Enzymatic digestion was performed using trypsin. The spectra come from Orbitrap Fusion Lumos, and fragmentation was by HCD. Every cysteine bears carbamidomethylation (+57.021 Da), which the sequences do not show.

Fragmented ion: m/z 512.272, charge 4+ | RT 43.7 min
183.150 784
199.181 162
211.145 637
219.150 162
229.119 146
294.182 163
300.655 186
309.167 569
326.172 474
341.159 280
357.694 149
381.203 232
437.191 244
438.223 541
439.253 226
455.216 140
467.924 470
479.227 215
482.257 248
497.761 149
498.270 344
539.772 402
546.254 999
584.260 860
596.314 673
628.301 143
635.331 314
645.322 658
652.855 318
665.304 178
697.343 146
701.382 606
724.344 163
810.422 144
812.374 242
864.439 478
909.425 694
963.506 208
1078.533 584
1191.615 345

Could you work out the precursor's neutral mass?
The value is 2045.059 Da, the product of (m/z − 1.00728) and 4.

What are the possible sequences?
STKDNVPLIDVTQHGFFK
Conf.: 0.99

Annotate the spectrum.
294.182  y2
498.270  y4
635.331  y5
864.439  y7
963.506  y8
482.257  y8^2+
1078.533  y9
539.772  y9^2+
1191.615  y10
596.314  y10^2+
652.855  y11^2+
701.382  y12^2+
467.924  y12^3+
546.254  b5
645.322  b6
628.301  b6-NH3
183.150  internal-PL-CO
211.145  internal-PL
229.119  internal-ID